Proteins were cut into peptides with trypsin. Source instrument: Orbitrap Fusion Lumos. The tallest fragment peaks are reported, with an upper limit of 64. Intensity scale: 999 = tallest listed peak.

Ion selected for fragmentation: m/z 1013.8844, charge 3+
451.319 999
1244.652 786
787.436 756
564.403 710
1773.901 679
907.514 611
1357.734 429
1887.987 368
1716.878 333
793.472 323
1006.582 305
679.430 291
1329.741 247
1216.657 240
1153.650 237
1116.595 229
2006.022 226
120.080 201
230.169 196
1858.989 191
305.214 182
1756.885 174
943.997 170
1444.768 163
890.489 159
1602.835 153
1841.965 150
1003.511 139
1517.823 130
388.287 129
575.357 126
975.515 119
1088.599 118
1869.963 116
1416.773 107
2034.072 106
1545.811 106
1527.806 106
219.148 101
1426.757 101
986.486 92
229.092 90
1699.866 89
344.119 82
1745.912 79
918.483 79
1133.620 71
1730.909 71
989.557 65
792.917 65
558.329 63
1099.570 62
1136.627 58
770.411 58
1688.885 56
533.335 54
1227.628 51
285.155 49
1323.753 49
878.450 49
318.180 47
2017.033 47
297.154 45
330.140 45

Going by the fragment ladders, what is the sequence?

Precursor m/z 1013.8844 at 3+ works out to 3038.631 Da neutral mass.

y fragments, read from the C-terminus, starting with one water and one proton (19.018):
y1 451.319: +432.301 = K(+304.21)
y2 564.403: +113.084 = L/I
y3 679.430: +115.027 = D
y4 793.472: +114.042 = N
y5 907.514: +114.042 = N
y6 1006.582: +99.068 = V
y7 1153.650: +147.068 = F
y9 1323.753: +170.103 = a gap, perhaps A + V, or G + L/I
From the final y ion to the full peptide (MH+): 1715.89 = a stretch that the mass alone does not identify

b ladder as read from the N-terminus, with a proton (1.007) as the base:
b2 575.357: +574.350 = a gap, perhaps N + R, after taking off the terminal +304.21
b4 787.436: +212.079 = a gap, perhaps D + P
b6 1003.511: +216.075 = a gap, perhaps C + L/I, or D + T, or E + S
b7 1116.595: +113.084 = L/I
b8 1244.652: +128.057 = Q
b9 1357.734: +113.082 = L/I
b10 1444.768: +87.034 = S
b11 1545.811: +101.043 = T
b12 1602.835: +57.024 = G
b13 1716.878: +114.043 = N
b14 1773.901: +57.023 = G

Between the cleavages of b 1773.901 and y 1153.650, by the precursor mass: 113.09 = L/I

Putting the steps together: <574.350><212.079><216.075>LQLSTGNGLFVNNDLK[TMTpro]. This is not a full sequence. L = Leu or Ile.

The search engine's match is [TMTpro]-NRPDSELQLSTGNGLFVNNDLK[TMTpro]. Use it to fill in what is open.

Gap 574.350 -> [TMTpro]-NR (574.351)
Gap 212.079 -> PD (212.080)
Gap 216.075 -> SE (216.075)
The peptide's calculated mass is 3038.628 Da.

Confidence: very high
Peak labels:
mz,ion
120.08,imm(F)
229.09,internal-NN
285.16,internal-NGL
305.21,cleaved tag
318.18,internal-GLF
330.14,internal-TGNG
344.12,internal-NND
451.32,y1
558.33,b2-17
564.40,y2
575.36,b2
679.43,y3
770.41,b4-17
787.44,b4
792.92,b12-18(2+)
793.47,y4
878.45,b14-18(2+)
890.49,y5-17
907.51,y5
944.00,b15(2+)
975.52,a6
986.49,b6-17
989.56,y6-17
1003.51,b6
1006.58,y6
1088.60,a7
1099.57,b7-17
1116.60,b7
1136.63,y7-17
1153.65,y7
1216.66,a8
1227.63,b8-17
1244.65,b8
1323.75,y9
1329.74,a9
1357.73,b9
1416.77,a10
1426.76,b10-18
1444.77,b10
1517.82,a11
1527.81,b11-18
1545.81,b11
1602.84,b12
1688.89,a13
1699.87,b13-17
1716.88,b13
1745.91,a14
1756.89,b14-17
1773.90,b14
1869.96,b15-17
2017.03,b16-17